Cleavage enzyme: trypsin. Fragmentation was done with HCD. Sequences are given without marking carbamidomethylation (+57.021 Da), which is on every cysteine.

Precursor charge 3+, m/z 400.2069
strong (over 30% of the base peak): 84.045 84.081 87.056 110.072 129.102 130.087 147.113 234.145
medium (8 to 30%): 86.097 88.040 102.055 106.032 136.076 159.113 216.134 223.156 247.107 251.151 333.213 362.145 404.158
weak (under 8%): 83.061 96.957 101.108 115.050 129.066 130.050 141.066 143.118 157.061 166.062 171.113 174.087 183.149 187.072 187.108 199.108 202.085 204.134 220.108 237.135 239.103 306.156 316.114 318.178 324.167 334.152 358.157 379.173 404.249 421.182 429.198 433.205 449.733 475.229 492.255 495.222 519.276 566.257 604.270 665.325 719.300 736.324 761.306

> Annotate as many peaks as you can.
y1 +K = 147.113, y2 +S = 234.145, y3 +V = 333.213, y4 +A = 404.249, y5 +D = 519.276, y8^2 +HLE = 449.733, b2 +NS = 202.085, y1-H2O = 129.102, y1-NH3 = 130.087, y2-H2O = 216.134, b4-NH3 = 421.182, a1 = 87.056, a2 = 174.087, int(AV-CO) = 143.118, int(SV-CO) = 159.113, int(AV) = 171.113, int(DA) = 187.072, int(SV) = 187.108, int(HL-CO) = 223.156, int(VH) = 237.135, int(HL) = 251.151, int(SVH-H2O) = 306.156, int(EDA) = 316.114, int(SVH) = 324.167, int(LEDA) = 429.198, int(HLED) = 495.222, imm E-H2O = 84.045, imm K-NH3 = 84.081, imm L/I = 86.097, imm D = 88.040, imm K = 101.108, imm E = 102.055, imm H = 110.072

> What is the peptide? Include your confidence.
NSVHLEDAVSK (firm)

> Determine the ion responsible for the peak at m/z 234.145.
m/z 234.145 is assigned as y2, that is, the last 2 residues (SK), charge 1+.